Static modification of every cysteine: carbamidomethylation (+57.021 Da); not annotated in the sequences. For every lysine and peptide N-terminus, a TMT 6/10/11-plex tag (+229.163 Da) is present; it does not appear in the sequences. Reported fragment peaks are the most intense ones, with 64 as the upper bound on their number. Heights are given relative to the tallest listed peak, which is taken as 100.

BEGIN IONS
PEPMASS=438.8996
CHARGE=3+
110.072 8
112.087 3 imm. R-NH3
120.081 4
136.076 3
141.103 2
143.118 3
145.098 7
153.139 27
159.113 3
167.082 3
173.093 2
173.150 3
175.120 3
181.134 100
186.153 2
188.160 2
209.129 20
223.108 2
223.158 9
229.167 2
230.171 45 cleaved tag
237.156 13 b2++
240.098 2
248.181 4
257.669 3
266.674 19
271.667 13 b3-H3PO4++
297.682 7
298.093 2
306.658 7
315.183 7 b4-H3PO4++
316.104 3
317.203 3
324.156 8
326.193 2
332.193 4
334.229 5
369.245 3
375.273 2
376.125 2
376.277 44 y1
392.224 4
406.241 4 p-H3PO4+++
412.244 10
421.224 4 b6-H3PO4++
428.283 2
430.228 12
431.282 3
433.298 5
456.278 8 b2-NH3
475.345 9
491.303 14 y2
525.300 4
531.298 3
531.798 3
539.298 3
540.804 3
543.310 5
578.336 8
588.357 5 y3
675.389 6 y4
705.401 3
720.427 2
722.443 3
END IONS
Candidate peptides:
  RSS[Phospho]SPDK (weak, 45%)
  SRS[Phospho]PSDK (weak, 40%)

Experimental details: The material is from Mus musculus. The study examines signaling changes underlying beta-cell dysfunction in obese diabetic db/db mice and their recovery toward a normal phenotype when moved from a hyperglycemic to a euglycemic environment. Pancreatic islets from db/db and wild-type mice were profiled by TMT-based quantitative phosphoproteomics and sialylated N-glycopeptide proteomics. Conditions of this sample: strain: C57BL/6J; material: pancreatic islets.